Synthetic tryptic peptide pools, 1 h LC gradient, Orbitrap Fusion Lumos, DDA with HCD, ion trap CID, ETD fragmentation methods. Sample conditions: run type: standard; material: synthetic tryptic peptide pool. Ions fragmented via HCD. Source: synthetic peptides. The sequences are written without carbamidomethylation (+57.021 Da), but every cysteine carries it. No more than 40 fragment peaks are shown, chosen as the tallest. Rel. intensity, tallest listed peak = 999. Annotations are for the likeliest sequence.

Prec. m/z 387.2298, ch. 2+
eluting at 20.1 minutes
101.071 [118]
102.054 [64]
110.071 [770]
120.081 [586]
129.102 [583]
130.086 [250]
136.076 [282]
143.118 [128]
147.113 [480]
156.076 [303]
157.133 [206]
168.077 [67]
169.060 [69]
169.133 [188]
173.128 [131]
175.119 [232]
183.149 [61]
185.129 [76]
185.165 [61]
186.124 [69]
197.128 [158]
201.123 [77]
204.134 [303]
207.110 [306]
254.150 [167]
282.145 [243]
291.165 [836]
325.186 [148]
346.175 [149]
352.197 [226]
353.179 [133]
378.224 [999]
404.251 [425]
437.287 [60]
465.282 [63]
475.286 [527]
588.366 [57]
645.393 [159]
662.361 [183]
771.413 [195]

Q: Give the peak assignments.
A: 147.11 y1 +K, 204.13 y2 +G, 291.17 y3 +S, 404.25 y4 +I, 475.29 y5 +A, 588.37 y6 +L, 645.39 y7 +G, 129.10 y1-H2O, 130.09 y1-NH3, 186.12 y2-H2O, 168.08 b2-H2O, 169.06 b2-NH3, 282.15 b3-NH3, 352.20 b4-H2O, 353.18 b4-NH3, 465.28 b5-H2O, 101.07 a1, 378.22 prec-H2O++, 157.13 LA-CO internal, 173.13 IS-CO internal, 185.13 LA internal, 201.12 IS internal

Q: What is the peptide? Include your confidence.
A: QGLAISGK [0.99]

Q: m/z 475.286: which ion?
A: mz=475.286; ion=y5; description=the last 5 residues (AISGK), charge 1+

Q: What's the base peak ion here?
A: m/z 378.224 is labelled prec-H2O++, which refers to the whole peptide after loss of water.